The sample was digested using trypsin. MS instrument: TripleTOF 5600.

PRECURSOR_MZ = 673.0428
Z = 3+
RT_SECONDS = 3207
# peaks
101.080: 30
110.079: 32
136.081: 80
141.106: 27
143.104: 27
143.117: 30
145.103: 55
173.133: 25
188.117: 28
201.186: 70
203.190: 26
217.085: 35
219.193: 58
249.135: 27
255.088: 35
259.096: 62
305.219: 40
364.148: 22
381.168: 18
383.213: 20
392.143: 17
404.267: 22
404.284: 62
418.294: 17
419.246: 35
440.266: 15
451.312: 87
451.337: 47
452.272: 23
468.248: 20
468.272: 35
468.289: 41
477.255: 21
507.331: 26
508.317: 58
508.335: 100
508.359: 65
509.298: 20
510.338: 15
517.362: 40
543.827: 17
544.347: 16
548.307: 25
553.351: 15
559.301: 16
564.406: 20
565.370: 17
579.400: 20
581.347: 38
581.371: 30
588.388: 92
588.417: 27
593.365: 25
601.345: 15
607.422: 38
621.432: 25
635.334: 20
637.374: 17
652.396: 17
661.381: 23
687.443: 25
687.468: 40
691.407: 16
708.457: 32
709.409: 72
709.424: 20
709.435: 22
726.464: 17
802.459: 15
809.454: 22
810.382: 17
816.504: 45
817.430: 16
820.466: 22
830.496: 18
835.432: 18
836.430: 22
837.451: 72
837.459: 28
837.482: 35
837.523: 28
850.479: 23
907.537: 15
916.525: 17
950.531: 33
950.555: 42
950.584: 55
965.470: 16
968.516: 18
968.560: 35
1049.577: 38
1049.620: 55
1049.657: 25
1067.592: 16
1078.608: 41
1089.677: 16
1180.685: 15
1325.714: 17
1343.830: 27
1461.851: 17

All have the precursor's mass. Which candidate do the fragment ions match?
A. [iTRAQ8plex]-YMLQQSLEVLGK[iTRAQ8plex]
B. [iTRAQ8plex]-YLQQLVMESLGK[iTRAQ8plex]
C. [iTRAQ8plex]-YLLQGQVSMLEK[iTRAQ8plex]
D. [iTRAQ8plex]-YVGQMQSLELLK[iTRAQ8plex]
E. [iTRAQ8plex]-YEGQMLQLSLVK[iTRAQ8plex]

B, which is [iTRAQ8plex]-YLQQLVMESLGK[iTRAQ8plex].

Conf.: 0.99
Peak identities: 419.246 y5++, 451.312 y1, 468.272 b1, 508.335 y2, 553.351 a2, 581.371 b2, 621.432 y3, 691.407 b3-H2O, 708.457 y4, 709.424 b3, 820.466 b4-NH3, 837.482 b4, 950.531 y6-H2O, 950.555 b5, 968.516 y6, 1049.577 y7-H2O, 1049.620 b6, 1067.592 y7, 1180.685 b7